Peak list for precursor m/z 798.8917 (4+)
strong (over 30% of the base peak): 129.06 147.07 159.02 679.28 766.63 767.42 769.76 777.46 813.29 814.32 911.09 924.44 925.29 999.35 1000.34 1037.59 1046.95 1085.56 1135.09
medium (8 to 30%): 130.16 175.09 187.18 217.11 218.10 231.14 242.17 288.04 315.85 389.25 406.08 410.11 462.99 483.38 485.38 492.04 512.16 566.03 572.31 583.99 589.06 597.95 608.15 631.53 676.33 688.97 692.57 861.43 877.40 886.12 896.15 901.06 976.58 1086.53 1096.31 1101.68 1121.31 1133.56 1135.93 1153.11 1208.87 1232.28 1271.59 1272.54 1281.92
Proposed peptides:
* SSGNERPAQSSDVSHTLESEAVFTQSSVKK (90%)
PTMs: none
Chemical formula: C132H214N40O52
Calculated monoisotopic mass: 3191.5331 Da
Matched intensity: 38%
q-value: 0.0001
From protein: Phosphatidate phosphatase LPIN2 (Lpin2, Q99PI5)
Residues: 125-154
Protein's organism: Mus musculus
Residues whose order the peaks leave open: G3-R6, P7-Q9, D12-S14, H15-L17, E18-A21, Q25-S26, S27-K29
Matched peaks: 1085.56 is b21^2, 129.06 is y1-18, 777.46 is y7, 1135.09 is b22^2, 924.44 is y8, 1046.95 is y19^2, 147.07 is y1, 925.29 is y8+i, 462.99 is y8^2, 976.58 is b19-18^2, 896.15 is y16^2, 877.40 is b17^2, 175.09 is b2, 597.95 is y16^3, 676.33 is y6, 1133.56 is y21^2, 1208.87 is b23^2, 231.14 is y4^2, 389.25 is y7^2, 1281.92 is y24^2

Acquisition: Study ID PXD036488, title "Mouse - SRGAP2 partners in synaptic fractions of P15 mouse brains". Derived from Mus musculus. Sample details: strain: Swiss; material: brain synaptic membrane fraction; time: postnatal day 15; extract: co-immunoprecipitation, on-bead tryptic digest. Digestion enzyme: trypsin. Fragmentation was carried out by HCD, with Orbitrap Fusion as the instrument. Fragment m/z values are accurate only to about 0.5.